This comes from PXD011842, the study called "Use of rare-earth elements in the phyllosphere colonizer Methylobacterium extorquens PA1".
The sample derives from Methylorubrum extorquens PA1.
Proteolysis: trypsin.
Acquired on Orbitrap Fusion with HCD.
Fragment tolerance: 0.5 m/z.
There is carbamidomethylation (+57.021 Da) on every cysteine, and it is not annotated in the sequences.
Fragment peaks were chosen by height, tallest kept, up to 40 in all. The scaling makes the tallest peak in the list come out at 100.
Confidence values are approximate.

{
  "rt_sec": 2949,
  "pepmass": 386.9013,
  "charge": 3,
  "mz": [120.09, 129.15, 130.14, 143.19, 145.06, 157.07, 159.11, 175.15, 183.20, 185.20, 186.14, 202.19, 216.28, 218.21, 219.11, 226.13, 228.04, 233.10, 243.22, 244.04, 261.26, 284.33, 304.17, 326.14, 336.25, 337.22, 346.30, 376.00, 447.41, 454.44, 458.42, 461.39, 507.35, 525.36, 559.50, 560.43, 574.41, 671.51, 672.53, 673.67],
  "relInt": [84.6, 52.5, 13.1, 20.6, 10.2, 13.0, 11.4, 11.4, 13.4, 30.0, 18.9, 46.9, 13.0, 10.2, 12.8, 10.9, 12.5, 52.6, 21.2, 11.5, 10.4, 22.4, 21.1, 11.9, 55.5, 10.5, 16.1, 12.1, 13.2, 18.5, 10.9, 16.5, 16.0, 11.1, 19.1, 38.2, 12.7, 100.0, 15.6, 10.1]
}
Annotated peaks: 120.09: immonium F, 129.15: b2, 218.21: y2, 228.04: b3, 336.25: y6²⁺, 346.30: y3, 461.39: y4, 574.41: y5, 671.51: y6, 672.53: y6 13C
What it could be:
1. AGVFLPLDKAK (99%)
Modified residues: none; Elemental formula: C55H91N13O14; Calculated monoisotopic mass: 1157.6808 Da; Precursor mass error: +1.1 ppm; Matched intensity: 41%; Cleavages seen: 7 of 10; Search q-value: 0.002; Precursor neutral mass: 1157.682 Da